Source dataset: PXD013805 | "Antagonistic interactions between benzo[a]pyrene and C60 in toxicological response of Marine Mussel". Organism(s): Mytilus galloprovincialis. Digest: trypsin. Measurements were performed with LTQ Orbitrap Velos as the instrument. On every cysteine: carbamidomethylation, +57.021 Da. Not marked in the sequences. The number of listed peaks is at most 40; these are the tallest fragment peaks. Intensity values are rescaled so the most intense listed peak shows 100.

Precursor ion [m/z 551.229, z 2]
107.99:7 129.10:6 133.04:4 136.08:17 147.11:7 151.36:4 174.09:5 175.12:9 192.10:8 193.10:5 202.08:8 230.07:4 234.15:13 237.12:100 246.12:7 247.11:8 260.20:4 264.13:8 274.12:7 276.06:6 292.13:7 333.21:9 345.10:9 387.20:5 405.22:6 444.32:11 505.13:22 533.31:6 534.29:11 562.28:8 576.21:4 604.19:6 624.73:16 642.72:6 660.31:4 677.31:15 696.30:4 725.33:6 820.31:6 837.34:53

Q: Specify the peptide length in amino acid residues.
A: The peptide is 9 residues long.

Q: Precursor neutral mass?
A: 1100.443 Da = 2 × (m/z − 1.00728).

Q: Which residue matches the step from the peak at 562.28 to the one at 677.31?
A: Here the gap is 115.03, a match for aspartate (D) with its residue mass of 115.03.

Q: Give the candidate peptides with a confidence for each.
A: TYCDNDVSK
Conf.: 0.99

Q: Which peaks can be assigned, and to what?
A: 147.11: y1; 234.15: y2; 333.21: y3; 562.28: y5; 677.31: y6; 837.34: y7; 129.10: y1-18; 820.31: y7-17; 247.11: b2-18; 237.12: a2; 276.06: int(CD); 345.10: int(DND); 505.13: int(CDND); 133.04: immonium C(cam); 136.08: immonium Y

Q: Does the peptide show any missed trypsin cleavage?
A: Missed cleavages: none.

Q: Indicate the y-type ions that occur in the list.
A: y1, y2, y3, y5, y6 and y7.

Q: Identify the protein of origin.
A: Peroxisomal multifunctional enzyme type 2 (MGAL_10B024221, A0A8B6HP91), residues 538 to 546.